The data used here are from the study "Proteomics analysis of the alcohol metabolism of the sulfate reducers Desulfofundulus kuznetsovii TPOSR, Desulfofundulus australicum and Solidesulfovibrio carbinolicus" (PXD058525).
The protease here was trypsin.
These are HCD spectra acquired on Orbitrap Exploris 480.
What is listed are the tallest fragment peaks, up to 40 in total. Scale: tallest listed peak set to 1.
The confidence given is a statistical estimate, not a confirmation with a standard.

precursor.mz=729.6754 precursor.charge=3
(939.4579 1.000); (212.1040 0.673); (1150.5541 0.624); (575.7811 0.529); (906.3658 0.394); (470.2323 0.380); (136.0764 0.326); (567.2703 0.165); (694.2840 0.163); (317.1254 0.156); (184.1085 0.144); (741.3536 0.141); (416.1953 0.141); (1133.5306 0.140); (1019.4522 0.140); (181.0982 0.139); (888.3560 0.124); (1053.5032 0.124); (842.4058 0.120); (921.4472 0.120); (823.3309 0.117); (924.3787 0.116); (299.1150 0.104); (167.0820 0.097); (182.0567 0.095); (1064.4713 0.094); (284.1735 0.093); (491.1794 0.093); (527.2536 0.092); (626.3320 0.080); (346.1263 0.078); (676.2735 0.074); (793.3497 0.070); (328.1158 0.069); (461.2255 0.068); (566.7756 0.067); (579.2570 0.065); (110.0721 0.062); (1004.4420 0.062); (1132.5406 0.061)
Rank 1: YH[Oxidation]VYDETIPNPTDENVHK (prob. 75%)
Measured neutral mass: 2186.004 Da
Fragment assignments: y(8) = 939.46 | internal PN = 212.10 | y(10) = 1150.55 | y(10)^2+ = 575.78 | b(7)-18 = 906.37 | y(8)^2+ = 470.23 | imm Y = 136.08 | y(10)-17^2+ = 567.27 | b(5) = 694.28 | b(2) = 317.13 | internal PN-28 = 184.11 | y(6) = 741.35 | b(3) = 416.20 | y(10)-17 = 1133.53 | b(8)-18 = 1019.45 | y(9) = 1053.50 | y(7) = 842.41 | y(8)-18 = 921.45 | b(6) = 823.33 | b(7) = 924.38 | b(2)-18 = 299.12 | y(2) = 284.17 | y(9)^2+ = 527.25 | y(5) = 626.33 | internal DET = 346.13 | b(5)-18 = 676.27 | internal DET-18 = 328.12 | y(8)-18^2+ = 461.23 | y(10)-18^2+ = 566.78 | b(4) = 579.26 | imm H = 110.07 | y(10)-18 = 1132.54